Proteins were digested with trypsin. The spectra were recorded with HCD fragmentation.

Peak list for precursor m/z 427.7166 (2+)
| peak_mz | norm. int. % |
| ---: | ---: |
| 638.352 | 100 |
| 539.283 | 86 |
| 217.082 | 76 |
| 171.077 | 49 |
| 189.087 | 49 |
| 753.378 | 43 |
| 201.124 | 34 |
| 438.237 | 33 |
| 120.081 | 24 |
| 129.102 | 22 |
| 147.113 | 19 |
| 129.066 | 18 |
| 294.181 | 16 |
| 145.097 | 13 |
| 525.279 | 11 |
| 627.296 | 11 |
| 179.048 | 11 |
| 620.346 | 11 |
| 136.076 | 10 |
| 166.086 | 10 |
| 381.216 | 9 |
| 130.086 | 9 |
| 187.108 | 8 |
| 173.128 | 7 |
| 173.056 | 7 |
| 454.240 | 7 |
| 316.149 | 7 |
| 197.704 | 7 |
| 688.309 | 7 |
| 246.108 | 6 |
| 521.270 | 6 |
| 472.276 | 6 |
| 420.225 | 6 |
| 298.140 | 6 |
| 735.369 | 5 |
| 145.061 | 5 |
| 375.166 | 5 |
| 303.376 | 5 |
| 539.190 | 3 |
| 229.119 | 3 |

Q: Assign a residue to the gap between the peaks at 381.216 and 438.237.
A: The gap amounts to 57.021; the matching residue is glycine (G) at residue mass 57.021.

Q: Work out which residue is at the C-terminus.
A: It is lysine (K).

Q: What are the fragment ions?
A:
| m/z | ion |
|---|---|
| 147.113 | y(1)+ |
| 294.181 | y(2)+ |
| 381.216 | y(3)+ |
| 438.237 | y(4)+ |
| 539.283 | y(5)+ |
| 638.352 | y(6)+ |
| 753.378 | y(7)+ |
| 217.082 | b(2)+ |
| 316.149 | b(3)+ |
| 129.102 | y(1)-H2O+ |
| 130.086 | y(1)-NH3+ |
| 420.225 | y(4)-H2O+ |
| 521.270 | y(5)-H2O+ |
| 620.346 | y(6)-H2O+ |
| 735.369 | y(7)-H2O+ |
| 298.140 | b(3)-H2O+ |
| 189.087 | a(2)+ |
| 145.061 | int(GS) |
| 173.128 | int(VT-CO) |
| 201.124 | int(VT) |
| 246.108 | int(TGS) |
| 120.081 | immonium F |

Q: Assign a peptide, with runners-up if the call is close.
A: TDVTGSFK
Reliability: 99%

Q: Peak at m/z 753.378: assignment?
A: The peak at m/z 753.378 is the ion y(7)+, which here means the last 7 residues (DVTGSFK), charge 1+.